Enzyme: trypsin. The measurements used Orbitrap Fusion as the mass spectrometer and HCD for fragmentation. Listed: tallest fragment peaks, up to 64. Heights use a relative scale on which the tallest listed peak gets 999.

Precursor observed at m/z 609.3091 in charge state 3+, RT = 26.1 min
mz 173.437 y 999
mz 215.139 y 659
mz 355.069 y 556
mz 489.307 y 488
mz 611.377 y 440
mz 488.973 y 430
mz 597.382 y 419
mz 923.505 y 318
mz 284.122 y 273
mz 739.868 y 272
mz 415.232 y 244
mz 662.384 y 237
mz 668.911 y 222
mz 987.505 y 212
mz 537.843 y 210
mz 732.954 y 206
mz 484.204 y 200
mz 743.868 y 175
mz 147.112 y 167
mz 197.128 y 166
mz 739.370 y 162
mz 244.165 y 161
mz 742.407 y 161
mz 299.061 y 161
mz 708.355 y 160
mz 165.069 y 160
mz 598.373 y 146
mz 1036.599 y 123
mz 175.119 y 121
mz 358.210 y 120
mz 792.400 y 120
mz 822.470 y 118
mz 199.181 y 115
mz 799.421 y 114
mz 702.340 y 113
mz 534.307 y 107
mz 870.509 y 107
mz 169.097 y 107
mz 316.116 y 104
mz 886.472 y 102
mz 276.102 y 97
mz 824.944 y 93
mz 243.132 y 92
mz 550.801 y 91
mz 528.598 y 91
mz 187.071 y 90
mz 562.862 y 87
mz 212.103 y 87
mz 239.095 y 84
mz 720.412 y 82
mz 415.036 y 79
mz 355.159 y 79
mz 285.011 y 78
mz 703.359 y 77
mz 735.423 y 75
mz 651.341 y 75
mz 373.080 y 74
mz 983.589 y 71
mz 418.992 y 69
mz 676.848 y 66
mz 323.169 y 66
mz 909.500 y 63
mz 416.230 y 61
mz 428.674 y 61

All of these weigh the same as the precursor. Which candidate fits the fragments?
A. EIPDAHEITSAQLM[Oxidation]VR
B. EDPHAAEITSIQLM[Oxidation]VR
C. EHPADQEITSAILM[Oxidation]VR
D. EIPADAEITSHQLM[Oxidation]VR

D fits best.

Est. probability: 0.99
Fragment annotation: 175.12: y1 | 215.14: a2 | 243.13: b2 | 323.17: y5-NH3^2 | 528.60: y14^3 | 534.31: y4 | 550.80: y9^2 | 703.36: b13^2 | 708.36: y12^2 | 735.42: y6-CH4SO | 743.87: y13^2 | 792.40: y14^2 | 799.42: y6 | 886.47: y7 | 923.51: y8-CH4SO | 987.51: y8
Looks chimeric with: M[Oxidation]QINPDKIKDVIGPGGK [z=3] - 147.11: y1 | 276.10: b2 | 358.21: y4 | 415.23: y5 | 742.41: y8 | 870.51: y9 | 983.59: y10